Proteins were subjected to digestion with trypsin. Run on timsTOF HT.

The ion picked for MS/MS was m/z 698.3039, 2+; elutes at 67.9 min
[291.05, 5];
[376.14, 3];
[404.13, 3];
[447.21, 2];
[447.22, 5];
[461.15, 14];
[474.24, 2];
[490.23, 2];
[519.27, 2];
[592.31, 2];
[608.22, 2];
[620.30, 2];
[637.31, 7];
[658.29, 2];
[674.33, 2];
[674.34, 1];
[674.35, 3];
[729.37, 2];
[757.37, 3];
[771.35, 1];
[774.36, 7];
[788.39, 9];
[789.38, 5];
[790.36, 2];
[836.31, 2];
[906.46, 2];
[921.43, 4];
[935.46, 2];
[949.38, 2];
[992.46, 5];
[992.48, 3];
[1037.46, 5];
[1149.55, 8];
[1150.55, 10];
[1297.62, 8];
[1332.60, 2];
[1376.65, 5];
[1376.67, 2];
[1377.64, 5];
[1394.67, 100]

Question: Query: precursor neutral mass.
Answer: Neutral mass = 2 × (m/z − 1.00728) = 1394.593 Da.

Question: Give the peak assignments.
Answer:
b2: 291.05
a3: 376.14
b3: 404.13
y4: 447.22
b4: 461.15
b5: 608.22
y6: 674.34
y7-NH3: 771.35
y7: 788.39
b7: 836.31
y8: 935.46
b8: 949.38
y9: 992.48

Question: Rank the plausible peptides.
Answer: C[Pyro-carbamidomethyl]M[Oxidation]LGFNNINDAK 0.90

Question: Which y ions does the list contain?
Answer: y4, y6, y7, y8 and y9.

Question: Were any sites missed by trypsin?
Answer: No missed cleavages.

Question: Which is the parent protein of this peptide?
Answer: Uncharacterized protein (A0A6M4B9T0, Pseudomonas phage), residues 713 to 724.